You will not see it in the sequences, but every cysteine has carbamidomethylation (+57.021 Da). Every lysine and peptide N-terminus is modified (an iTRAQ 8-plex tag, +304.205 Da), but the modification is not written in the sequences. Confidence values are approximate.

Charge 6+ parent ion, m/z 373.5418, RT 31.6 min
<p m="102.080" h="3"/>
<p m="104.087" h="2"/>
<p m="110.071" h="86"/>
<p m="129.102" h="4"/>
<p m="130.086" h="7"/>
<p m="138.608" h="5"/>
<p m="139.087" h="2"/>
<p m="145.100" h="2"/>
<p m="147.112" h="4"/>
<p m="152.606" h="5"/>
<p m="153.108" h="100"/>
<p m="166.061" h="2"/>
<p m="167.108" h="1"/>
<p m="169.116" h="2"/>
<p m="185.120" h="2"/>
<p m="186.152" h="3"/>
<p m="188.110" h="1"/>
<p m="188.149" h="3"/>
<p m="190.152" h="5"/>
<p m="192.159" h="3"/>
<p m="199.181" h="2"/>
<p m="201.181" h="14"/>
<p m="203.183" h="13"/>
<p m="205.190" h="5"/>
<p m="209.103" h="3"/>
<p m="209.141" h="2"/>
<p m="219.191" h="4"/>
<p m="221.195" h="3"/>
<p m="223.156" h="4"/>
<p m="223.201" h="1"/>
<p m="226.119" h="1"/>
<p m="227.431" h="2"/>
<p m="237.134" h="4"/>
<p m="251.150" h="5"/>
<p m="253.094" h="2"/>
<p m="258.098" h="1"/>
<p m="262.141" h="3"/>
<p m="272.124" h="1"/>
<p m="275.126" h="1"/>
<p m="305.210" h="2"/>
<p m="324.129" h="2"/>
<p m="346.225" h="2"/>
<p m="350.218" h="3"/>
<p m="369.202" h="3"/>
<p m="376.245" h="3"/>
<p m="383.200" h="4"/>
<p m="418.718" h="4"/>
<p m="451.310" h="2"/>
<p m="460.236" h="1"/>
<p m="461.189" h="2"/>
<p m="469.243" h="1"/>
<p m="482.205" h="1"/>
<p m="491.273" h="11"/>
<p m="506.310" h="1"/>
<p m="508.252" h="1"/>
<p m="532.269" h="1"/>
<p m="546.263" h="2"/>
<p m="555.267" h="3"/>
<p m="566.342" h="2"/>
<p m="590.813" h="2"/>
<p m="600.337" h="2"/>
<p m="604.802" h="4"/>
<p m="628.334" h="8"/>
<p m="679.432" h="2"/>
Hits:
- ADHHATN(+0.98)GVVHLIDK: 95%
Elemental formula: C84[13C]14H158N28[15N]2O29
Precursor mass error: -6.7 ppm
Intensity explained: 38%
Cleavages seen: 11 of 14
Taxon: Capra hircus
Precursor neutral mass: 2235.207 Da
Peaks accounted for: 110.071 = Imm-H; 491.273 = b2+; 628.334 = b3+; 604.802 = b9++; 383.200 = b4++; 418.718 = b5++; 555.267 = b8++; 376.245 = b1+; 350.218 = int VHL; 600.337 = a3+; 546.263 = b8-H2O++; 566.342 = y2+; 305.210 = cleaved tag; 461.189 = int DHHA; 451.310 = y1+; 679.432 = y3+; 272.124 = int N(+0.98)GV; 460.236 = b6-H2O++; 506.310 = y6-NH3++; 469.243 = b6++

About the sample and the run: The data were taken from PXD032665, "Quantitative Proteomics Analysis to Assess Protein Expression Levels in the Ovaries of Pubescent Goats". Organism(s): Capra hircus. Sample conditions: strain: Anhui white goat; material: ovary; itraq mix: prepubertal and pubertal ovaries. Digestion was done with trypsin. Spectra were acquired on Q Exactive HF.